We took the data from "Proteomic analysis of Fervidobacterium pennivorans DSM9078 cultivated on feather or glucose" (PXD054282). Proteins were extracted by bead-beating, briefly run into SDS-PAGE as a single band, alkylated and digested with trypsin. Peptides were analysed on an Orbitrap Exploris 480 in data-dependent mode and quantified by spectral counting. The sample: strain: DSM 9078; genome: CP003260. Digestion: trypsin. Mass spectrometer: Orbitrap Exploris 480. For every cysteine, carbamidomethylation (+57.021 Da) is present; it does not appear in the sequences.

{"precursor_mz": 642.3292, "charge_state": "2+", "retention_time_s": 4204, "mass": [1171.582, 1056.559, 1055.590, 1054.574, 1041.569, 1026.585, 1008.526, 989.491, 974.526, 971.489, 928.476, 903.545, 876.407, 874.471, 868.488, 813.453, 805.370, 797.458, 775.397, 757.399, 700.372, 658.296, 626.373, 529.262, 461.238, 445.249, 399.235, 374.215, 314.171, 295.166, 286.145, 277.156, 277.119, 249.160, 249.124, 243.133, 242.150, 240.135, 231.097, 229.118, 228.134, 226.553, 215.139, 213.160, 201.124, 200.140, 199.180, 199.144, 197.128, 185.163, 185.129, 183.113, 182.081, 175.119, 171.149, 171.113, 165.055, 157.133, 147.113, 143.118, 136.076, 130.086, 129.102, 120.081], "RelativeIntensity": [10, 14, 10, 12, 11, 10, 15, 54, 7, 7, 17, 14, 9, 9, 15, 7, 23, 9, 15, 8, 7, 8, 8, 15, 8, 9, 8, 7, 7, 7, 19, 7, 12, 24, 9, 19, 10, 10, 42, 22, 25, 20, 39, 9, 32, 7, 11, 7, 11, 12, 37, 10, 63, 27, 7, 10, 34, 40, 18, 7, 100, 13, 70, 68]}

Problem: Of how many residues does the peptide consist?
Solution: The peptide is 11 residues long.

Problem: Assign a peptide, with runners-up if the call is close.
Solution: LAFEKGEVDIY
Conf.: confident, 99%

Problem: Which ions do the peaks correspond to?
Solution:
y1 +Y	182.08
y2 +I	295.17
b2 +LA	185.13
b4 +FE	461.24
b7 +KGE	775.40
b8 +V	874.47
b9 +D	989.49
y2-H2O	277.16
b9-H2O	971.49
a2	157.13
imm(F)	120.08
imm(Y)	136.08

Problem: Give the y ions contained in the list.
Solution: y1 and y2.

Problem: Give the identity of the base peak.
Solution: The ion observed at m/z 136.076 is imm(Y). It represents the immonium ion of tyrosine.

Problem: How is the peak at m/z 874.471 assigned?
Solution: At m/z 874.471 the ion is b8, which denotes the first 8 residues (LAFEKGEV), charge 1+.